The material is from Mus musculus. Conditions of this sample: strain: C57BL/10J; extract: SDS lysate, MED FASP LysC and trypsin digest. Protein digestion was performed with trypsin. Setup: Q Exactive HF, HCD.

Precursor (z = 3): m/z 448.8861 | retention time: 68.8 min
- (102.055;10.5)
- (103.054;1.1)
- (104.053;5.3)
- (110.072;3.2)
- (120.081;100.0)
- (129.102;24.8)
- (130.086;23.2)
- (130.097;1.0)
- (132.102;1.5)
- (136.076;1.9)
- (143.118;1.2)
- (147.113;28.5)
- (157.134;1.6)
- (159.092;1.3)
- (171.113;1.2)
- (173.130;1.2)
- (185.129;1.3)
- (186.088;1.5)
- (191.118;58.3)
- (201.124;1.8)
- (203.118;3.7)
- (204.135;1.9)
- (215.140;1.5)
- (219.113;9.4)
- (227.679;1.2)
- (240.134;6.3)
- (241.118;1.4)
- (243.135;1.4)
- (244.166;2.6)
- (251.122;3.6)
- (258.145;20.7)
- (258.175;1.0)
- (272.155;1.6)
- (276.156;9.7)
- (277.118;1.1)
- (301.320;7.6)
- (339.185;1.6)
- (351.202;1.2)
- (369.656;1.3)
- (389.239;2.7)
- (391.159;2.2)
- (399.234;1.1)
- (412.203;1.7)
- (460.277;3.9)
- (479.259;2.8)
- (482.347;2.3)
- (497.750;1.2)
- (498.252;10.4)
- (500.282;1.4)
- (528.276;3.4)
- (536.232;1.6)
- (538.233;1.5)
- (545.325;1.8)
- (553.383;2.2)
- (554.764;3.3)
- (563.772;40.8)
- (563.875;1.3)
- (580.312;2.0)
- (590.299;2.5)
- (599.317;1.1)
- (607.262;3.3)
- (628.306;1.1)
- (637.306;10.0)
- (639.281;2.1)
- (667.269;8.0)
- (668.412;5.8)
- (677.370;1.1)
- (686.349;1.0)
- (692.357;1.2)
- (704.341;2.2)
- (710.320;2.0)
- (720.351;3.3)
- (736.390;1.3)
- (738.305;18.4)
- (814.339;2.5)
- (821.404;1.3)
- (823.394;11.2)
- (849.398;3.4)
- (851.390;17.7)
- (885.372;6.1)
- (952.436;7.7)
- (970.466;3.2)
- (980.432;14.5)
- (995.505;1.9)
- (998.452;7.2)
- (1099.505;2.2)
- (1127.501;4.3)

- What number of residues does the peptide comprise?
  Residues: 11.

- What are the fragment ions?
  102.055  imm(E)
104.053  imm(M)
120.081  imm(F)
129.102  y_1-H2O
130.086  y_1-NH3
147.113  y_1
157.134  internal AL-CO
185.129  internal AL
191.118  a_2
215.140  internal LE-CO
219.113  b_2
243.135  internal LE
258.145  y_2-H2O
276.156  y_2
277.118  internal FE
389.239  y_3
391.159  internal MCR
460.277  y_4
498.252  y_8²⁺
536.232  internal CRFE
554.764  y_9-H2O²⁺
563.772  y_9²⁺
628.306  y_10-H2O²⁺
637.306  y_10²⁺
736.390  y_6
885.372  b_7
995.505  y_8

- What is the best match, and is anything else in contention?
  AFMCRFEALEK
Estimated confidence: firm, 99%
Likely also present: VRLLADPTGAFGK [z=3] - y_2 204.135, y_3 351.202, y_5 479.259, b_4 482.347, b_5 553.383, y_6 580.312, b_6 668.412